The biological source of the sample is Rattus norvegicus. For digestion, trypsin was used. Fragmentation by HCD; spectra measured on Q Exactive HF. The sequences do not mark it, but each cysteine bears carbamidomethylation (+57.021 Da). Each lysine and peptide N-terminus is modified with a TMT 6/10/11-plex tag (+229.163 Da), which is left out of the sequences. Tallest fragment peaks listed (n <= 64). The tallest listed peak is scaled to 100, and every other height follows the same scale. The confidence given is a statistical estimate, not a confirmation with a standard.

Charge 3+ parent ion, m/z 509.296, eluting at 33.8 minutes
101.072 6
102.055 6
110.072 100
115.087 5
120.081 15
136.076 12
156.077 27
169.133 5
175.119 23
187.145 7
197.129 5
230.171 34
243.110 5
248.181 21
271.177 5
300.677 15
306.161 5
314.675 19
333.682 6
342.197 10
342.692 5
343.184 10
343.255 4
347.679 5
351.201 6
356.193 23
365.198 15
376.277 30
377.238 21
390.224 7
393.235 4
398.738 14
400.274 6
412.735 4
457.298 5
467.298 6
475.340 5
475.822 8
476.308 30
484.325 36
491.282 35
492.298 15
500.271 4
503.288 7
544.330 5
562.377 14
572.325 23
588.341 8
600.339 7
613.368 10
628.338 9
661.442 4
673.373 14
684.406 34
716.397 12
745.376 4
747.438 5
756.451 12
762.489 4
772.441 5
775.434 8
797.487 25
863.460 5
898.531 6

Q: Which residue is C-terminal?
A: Arginine, R.

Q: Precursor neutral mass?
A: With 1.00728 as the proton mass, (m/z − 1.00728) × 3 = 1524.866 Da.

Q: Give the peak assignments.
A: 175.12 (y1 +R), 484.33 (y4 +PVL), 613.37 (y5 +E), 684.41 (y6 +A), 797.49 (y7 +L), 898.53 (y8 +T), 377.24 (b1 +F), 491.28 (b2 +N), 628.34 (b3 +H), 314.68 (b3++), 365.20 (b4++ +T), 271.18 (y2-NH3), 467.30 (y4-NH3), 306.16 (b3-NH3++), 356.19 (b4-H2O++), 412.74 (b5-H2O++), 503.29 (prec-H2O+++), 169.13 (int PV-CO), 197.13 (int PV), 102.06 (Imm-E), 110.07 (Imm-H), 120.08 (Imm-F), 230.17 (intact tag)

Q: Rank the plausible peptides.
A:
- FNHTLAEPVLR - firm, 99%

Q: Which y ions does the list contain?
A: y1, y4, y5, y6, y7 and y8.